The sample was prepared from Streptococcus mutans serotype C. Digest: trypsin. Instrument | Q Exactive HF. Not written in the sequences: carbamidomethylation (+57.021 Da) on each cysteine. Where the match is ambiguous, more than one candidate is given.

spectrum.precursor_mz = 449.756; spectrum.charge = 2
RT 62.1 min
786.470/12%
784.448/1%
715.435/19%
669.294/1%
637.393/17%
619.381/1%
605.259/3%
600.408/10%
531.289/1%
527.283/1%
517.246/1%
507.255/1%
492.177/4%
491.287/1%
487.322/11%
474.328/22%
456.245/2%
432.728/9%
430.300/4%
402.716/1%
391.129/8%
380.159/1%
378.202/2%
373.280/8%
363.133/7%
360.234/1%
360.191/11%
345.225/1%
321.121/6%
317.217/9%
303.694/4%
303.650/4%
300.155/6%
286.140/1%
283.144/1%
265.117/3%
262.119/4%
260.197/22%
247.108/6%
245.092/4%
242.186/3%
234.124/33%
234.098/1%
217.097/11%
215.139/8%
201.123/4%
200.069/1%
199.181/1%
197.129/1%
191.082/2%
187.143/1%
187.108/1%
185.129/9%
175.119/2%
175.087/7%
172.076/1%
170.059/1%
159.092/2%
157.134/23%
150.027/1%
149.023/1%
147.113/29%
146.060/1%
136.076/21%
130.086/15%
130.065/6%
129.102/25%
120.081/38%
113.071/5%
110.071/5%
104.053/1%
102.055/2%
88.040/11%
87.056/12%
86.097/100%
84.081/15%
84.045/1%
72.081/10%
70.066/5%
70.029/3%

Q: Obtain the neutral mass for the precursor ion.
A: Subtract 1.00728 from the m/z and multiply the result by 2: 897.497 Da.

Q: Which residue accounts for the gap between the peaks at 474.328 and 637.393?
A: The observed gap, 163.065, agrees with the residue mass of tyrosine (Y), 163.063.

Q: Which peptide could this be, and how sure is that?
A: NFYTLLK
Chance of being right: 99%

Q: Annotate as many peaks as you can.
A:
m/z 86.10: imm. L/I
m/z 120.08: imm. F
m/z 234.12: a2
m/z 147.11: y1
m/z 129.10: y1-H2O
m/z 474.33: y4
m/z 260.20: y2
m/z 136.08: imm. Y
m/z 637.39: y5
m/z 84.08: imm. K-NH3
m/z 130.09: y1-NH3
m/z 87.06: a1
m/z 360.19: YTL-H2O internal
m/z 373.28: y3
m/z 215.14: TL internal
m/z 247.11: YT-H2O internal
m/z 245.09: b2-NH3
m/z 262.12: b2
m/z 265.12: YT internal
m/z 242.19: y2-H2O
m/z 378.20: YTL internal
m/z 187.14: TL-CO internal
m/z 619.38: y5-H2O
m/z 197.13: TL-H2O internal
m/z 491.29: YTLL internal
Another precursor seems to contribute: LADLGLGLK, 2+, precursor 450.28. Ions: b2 185.13, b3 300.16, y3 317.22, y4 430.30, y5 487.32, y6 600.41, y7 715.44, y8 786.47